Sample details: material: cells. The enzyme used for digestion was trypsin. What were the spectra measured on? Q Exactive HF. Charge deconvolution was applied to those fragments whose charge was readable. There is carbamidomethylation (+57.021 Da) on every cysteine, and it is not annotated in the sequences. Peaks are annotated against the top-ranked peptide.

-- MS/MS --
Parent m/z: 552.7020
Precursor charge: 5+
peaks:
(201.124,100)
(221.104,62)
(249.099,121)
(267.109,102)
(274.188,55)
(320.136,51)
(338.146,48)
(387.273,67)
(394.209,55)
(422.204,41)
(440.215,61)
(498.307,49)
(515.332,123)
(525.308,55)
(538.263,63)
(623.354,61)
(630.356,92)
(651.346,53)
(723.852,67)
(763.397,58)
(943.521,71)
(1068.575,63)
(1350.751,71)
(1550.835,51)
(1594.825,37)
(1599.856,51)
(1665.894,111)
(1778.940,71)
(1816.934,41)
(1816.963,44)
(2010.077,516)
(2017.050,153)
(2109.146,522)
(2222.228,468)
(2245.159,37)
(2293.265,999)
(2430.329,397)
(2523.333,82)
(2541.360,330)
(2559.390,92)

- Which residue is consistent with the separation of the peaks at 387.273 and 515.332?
  Delta = 128.059; match: glutamine (Q) (residue mass 128.059).

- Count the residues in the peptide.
  25 residues in total.

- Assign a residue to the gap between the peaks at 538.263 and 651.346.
  Difference 113.083, in line with leucine or isoleucine (L/I) (residue mass 113.084).

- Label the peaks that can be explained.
  b2 (201.124), EH-18 internal (249.099), EH internal (267.109), y2 (274.188), EHA-18 internal (320.136), EHA internal (338.146), y3 (387.273), y4-17 (498.307), y4 (515.332), b5 (538.263), a6 (623.354), y5 (630.356), b6 (651.346), y8 (943.521), y14-18 (1550.835), y15 (1665.894), b17 (1816.963), y18 (2010.077), b19 (2017.050), y19 (2109.146), y20 (2222.228), b21 (2245.159), y21 (2293.265), y22 (2430.329), y23-18 (2541.360), y23 (2559.390)

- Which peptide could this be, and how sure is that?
  SIEHALVTSRPTVRPGDAEIDQLVR
Assignment confidence: almost certain

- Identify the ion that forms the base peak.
  The ion at m/z 2293.265 is y21, corresponding to the last 21 residues (ALVTSRPTVRPGDAEIDQLVR), charge 1+.

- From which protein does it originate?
  Pyruvate dehydrogenase (Ubiquinone) (poxB, A0ABY3YVT6), residues 173 to 197.